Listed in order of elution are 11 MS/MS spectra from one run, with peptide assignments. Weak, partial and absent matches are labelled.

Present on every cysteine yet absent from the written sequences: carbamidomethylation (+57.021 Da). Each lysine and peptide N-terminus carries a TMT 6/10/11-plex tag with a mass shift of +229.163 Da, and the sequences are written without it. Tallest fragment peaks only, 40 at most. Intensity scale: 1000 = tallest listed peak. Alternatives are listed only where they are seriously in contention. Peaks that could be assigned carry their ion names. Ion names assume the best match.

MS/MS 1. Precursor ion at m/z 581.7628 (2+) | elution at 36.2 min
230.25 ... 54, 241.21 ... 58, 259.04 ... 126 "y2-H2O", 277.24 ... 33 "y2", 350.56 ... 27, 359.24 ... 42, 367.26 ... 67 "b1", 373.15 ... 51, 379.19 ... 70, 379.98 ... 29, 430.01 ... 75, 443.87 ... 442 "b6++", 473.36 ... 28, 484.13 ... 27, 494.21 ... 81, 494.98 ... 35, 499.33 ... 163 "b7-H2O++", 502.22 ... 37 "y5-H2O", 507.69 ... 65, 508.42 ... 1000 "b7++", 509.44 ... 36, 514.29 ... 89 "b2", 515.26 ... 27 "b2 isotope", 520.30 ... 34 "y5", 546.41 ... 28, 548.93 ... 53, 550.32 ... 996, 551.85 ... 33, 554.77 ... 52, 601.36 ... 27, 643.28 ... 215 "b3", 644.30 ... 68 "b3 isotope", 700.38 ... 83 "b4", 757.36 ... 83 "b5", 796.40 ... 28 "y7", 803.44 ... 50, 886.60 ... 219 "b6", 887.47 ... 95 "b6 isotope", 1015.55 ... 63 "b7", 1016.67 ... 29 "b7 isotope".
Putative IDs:
- HFEGGEEE (prob. 90%)
Explained intensity: 60%; Bond coverage: 7 of 7; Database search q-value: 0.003; Residues whose order the peaks leave open: none

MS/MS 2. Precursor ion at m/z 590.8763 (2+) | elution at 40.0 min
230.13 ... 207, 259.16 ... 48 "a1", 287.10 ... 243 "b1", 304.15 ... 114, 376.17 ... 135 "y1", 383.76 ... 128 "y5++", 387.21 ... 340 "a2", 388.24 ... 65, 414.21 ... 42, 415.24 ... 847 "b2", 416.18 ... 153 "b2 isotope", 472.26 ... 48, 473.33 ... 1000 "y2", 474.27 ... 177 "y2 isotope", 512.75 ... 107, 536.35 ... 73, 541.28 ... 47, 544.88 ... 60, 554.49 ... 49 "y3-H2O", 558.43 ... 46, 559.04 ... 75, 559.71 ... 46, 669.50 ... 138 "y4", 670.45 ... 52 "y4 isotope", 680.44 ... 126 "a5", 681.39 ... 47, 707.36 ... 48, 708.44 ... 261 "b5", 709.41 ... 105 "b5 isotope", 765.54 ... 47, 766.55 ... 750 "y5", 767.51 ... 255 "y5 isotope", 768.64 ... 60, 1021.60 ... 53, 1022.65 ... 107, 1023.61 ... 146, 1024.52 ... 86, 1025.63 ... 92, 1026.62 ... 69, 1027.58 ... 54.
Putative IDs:
- GQPPVPK (prob. 75%)

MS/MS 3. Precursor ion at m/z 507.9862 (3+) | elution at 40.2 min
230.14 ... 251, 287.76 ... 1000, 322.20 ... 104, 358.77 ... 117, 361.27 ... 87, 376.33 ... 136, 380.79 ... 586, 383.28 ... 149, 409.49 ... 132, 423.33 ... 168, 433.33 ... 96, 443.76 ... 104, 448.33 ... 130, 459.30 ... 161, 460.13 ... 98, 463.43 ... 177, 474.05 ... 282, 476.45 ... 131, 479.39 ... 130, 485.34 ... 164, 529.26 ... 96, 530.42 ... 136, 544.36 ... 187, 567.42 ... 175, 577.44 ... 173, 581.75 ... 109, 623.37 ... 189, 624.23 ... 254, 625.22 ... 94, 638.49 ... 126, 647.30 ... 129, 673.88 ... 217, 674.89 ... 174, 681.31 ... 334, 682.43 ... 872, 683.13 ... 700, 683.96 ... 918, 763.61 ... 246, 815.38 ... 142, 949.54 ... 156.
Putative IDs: none found

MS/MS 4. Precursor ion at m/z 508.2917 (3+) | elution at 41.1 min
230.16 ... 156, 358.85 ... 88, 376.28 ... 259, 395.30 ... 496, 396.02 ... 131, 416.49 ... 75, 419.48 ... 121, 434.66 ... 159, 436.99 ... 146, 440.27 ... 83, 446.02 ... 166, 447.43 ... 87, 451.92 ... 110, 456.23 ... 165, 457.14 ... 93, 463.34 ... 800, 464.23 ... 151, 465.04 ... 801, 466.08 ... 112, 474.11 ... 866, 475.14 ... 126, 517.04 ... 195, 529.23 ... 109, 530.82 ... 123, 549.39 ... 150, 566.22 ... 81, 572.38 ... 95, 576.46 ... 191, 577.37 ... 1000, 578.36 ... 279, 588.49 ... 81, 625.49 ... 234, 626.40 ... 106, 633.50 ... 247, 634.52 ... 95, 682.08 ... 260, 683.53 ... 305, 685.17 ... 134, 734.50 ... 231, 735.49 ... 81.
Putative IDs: not identified

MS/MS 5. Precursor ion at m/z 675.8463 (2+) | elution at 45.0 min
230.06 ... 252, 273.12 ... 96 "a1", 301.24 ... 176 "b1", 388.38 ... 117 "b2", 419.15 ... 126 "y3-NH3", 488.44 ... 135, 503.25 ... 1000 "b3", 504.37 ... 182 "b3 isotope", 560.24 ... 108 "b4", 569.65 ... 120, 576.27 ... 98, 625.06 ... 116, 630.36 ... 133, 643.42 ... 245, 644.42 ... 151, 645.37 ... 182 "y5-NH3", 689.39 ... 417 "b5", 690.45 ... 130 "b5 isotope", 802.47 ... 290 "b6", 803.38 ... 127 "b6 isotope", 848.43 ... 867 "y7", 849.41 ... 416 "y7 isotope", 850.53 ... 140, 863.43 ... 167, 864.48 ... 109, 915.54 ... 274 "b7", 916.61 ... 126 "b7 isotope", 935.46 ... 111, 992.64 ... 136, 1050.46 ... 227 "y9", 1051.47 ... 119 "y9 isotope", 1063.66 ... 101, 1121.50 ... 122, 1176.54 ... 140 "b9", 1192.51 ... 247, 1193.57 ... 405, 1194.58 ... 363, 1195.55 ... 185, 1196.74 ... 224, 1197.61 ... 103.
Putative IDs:
- ASDGEILTCR (prob. 95%)
Explained intensity: 58%; Bond coverage: 8 of 9; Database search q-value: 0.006; Residues whose order the peaks leave open: T8-C9

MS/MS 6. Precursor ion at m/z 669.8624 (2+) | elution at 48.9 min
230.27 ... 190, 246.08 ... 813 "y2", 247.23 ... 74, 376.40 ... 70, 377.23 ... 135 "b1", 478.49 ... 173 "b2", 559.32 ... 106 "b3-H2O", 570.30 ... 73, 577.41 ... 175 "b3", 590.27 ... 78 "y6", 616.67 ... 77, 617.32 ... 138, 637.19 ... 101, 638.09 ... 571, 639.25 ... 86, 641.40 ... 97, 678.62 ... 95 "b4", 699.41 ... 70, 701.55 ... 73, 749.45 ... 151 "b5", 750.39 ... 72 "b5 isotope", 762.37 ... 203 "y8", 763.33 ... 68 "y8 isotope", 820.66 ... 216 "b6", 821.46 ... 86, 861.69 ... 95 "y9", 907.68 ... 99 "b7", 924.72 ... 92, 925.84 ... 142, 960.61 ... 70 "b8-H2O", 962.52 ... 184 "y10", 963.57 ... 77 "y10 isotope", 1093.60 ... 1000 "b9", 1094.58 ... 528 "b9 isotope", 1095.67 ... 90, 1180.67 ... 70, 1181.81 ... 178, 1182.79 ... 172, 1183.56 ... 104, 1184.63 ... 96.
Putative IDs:
- FTVTAASADAR (prob. 98%)
Explained intensity: 62%; Bond coverage: 8 of 10; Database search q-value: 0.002; Residues whose order the peaks leave open: A8-D9, A10-R11

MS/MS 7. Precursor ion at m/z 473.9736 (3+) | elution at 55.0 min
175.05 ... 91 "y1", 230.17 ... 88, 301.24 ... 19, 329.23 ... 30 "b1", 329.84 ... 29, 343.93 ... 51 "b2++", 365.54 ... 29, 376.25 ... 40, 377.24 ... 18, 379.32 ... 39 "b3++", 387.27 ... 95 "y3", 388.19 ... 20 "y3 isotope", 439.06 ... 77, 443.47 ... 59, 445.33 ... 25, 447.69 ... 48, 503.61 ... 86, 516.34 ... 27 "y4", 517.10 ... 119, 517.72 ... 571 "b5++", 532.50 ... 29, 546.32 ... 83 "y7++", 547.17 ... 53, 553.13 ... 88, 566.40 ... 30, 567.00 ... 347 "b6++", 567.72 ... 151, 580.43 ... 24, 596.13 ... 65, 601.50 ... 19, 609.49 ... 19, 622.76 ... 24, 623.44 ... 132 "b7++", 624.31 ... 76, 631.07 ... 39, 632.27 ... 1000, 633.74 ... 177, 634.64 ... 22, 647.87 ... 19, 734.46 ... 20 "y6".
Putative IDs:
- VKAFEVLR (prob. 95%)
Explained intensity: 38%; Bond coverage: 7 of 7; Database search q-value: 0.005; Residues whose order the peaks leave open: none

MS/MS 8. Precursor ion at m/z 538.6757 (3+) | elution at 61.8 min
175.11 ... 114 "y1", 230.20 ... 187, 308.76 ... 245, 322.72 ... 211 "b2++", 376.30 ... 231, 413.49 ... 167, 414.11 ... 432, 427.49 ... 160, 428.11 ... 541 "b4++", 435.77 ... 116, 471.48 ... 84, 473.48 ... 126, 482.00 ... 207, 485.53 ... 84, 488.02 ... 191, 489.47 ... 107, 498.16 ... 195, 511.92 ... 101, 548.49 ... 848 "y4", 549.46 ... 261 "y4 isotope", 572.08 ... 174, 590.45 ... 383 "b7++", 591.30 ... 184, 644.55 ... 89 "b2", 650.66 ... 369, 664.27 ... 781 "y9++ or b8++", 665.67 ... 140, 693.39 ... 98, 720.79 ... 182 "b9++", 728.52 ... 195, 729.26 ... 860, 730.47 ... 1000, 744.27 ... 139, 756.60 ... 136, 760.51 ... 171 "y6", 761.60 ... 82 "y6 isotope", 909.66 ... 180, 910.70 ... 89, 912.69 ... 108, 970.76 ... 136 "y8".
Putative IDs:
- GKPLPDIFLR (prob. 65%)

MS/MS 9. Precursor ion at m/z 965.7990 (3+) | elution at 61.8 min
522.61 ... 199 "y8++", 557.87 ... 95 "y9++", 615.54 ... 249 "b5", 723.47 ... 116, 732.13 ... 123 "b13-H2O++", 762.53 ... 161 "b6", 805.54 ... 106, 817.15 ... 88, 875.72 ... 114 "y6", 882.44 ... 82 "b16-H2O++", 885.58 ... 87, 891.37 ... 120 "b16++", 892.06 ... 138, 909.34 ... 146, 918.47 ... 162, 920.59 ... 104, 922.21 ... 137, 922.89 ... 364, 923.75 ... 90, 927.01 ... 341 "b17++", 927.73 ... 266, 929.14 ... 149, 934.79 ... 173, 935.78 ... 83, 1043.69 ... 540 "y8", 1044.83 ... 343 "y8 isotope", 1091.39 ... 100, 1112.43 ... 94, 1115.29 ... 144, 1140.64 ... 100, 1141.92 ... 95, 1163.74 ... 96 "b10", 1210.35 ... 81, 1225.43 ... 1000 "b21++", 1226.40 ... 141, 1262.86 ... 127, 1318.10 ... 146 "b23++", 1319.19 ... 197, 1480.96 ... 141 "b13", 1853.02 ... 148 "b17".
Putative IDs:
- GAGSLFGNDDSTEGDEAPAAKGEEI (prob. 90%)
Explained intensity: 54%; Bond coverage: 9 of 24; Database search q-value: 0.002; Residues whose order the peaks leave open: G1-L5, G7-D10, S11-E13, G14-E16, P18-A19, A20-K21, G22-E23, E24-I25

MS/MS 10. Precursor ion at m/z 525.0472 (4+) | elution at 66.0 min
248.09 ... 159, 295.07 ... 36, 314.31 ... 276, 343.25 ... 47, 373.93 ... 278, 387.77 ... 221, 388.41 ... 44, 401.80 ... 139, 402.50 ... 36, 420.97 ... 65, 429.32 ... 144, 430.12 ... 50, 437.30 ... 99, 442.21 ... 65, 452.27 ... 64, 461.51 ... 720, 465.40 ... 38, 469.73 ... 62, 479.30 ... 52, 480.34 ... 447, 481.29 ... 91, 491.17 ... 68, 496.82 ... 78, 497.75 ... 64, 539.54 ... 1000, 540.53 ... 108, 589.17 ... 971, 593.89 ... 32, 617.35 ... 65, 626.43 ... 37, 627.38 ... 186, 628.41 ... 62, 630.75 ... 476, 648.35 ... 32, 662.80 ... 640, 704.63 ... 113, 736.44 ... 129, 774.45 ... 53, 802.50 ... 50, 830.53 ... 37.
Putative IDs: no reliable match

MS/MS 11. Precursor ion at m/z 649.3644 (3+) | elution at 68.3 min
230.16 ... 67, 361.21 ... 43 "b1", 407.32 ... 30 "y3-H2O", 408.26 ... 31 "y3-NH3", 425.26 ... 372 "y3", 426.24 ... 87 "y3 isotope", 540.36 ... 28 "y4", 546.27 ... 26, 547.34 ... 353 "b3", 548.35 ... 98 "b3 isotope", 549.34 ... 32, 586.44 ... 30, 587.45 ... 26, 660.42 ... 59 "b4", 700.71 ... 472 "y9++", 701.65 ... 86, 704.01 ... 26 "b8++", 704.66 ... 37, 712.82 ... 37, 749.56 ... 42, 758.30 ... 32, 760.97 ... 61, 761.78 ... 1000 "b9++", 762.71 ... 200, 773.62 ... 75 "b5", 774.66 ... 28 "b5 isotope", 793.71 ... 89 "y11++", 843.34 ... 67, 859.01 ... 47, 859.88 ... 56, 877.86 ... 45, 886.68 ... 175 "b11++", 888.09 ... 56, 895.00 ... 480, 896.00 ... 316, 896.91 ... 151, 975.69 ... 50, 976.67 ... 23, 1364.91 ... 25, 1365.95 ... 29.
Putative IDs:
- MADILYKLDYSR (prob. 99%)
Explained intensity: 60%; Bond coverage: 7 of 11; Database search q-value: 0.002; Residues whose order the peaks leave open: A2-D3, Y6-L8, Y10-S11

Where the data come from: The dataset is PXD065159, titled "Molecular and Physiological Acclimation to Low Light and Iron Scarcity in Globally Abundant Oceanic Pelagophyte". The sample comes from Pelagomonas calceolata. Sample conditions: strain: CCMP1756; material: cells; medium: Aquil synthetic seawater; mixed conditions: iron replete, deplete and resupply at high and low light, day and night, plus pooled reference; fraction: 10. Proteolysis was carried out with trypsin. The measurements used LTQ Orbitrap Velos as the mass spectrometer and CID for fragmentation. The fragment scans are low resolution (about ±0.5 m/z).